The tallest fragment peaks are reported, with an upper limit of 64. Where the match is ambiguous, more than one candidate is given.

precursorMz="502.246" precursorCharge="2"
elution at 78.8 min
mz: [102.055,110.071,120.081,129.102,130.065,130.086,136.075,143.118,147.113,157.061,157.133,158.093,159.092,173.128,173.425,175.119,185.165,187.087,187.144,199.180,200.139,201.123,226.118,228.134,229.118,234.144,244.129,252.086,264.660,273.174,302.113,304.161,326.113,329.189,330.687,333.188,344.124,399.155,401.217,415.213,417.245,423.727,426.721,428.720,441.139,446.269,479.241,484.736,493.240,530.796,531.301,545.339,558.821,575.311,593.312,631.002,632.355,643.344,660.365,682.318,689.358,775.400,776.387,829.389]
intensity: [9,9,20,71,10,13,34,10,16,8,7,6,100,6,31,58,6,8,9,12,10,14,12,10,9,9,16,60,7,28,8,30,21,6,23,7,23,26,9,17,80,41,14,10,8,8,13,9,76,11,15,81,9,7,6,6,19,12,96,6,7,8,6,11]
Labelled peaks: y1 = 175.119, y2 = 304.161, y3 = 417.245, y4 = 545.339, y4++ = 273.174, y5 = 660.365, y5++ = 330.687, y6++ = 423.727, b2 = 344.124, y1-NH3 = 158.093, y4-NH3++ = 264.660, y5-NH3 = 643.344, y6-NH3++ = 415.213, b2-H2O = 326.113, b3-H2O = 441.139, b5-H2O = 682.318, parent-H2O++ = 493.240, internal DK = 244.129, internal WD = 302.113, immonium E = 102.055, immonium W = 159.092
Best hit: (fo)-EWDKLER
Confidence: 85%
Runners-up: another sequence or form (15%)
Mods: formylation on the N-terminus
Matched intensity: 55%
Measured neutral mass: 1002.477 Da
Order not shown by the fragments: none

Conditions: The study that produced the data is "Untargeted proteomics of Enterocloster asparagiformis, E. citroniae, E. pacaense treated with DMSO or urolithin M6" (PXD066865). Experimental condition: material: cell lysate; treatment: vehicle (DMSO); time: 4 h. The proteins underwent trypsin digestion. The instrument used was Orbitrap Fusion.